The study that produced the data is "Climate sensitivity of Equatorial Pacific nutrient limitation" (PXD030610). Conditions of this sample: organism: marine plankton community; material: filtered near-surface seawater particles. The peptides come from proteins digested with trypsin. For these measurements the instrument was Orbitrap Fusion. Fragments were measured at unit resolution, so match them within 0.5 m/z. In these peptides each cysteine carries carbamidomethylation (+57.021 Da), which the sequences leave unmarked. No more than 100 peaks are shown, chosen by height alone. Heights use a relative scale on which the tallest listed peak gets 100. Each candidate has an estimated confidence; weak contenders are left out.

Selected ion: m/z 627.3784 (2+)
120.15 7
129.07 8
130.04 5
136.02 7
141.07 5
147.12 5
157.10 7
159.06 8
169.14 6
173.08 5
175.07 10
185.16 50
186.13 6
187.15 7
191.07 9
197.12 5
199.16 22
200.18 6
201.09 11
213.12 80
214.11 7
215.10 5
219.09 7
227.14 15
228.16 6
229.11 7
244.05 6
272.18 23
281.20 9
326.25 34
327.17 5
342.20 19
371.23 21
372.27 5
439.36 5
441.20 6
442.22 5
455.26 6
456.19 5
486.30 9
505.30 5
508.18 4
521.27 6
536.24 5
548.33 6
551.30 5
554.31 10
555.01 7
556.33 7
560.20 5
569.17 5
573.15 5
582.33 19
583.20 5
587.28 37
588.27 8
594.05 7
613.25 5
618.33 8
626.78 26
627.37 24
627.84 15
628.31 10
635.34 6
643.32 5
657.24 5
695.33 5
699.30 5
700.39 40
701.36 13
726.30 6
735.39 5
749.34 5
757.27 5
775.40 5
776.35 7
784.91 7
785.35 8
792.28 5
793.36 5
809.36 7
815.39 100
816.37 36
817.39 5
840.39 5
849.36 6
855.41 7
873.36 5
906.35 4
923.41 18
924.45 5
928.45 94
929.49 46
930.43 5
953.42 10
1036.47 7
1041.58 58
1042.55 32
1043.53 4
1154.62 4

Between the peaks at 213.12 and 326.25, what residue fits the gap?
The interval measures 113.13 and matches leucine or isoleucine (L/I), residue mass 113.08.

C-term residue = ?
Arginine, written R.

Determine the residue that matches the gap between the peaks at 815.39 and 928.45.
The gap is 113.06, which matches leucine or isoleucine (L/I), residue mass 113.08.

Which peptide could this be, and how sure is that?
VLILDITDVPR
Confidence: 0.99
Other possibilities: nothing close

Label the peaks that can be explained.
y1-H2O+ at 157.10, y1+ at 175.07, a2+ at 185.16, b2+ at 213.12, y2+ at 272.18, b3+ at 326.25, y3+ at 371.23, y3+ isotope at 372.27, b4+ at 439.36, y4+ at 486.30, b5-H2O+ at 536.24, b5+ at 554.31, y5+ at 587.28, y5+ isotope at 588.27, y6+ at 700.39, y6+ isotope at 701.36, y7+ at 815.39, y7+ isotope at 816.37, y8+ at 928.45, y8+ isotope at 929.49, y9+ at 1041.58, y9+ isotope at 1042.55, y10+ at 1154.62

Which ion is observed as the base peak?
m/z 815.39 is due to y7+, that is, the last 7 residues (DITDVPR), charge 1+.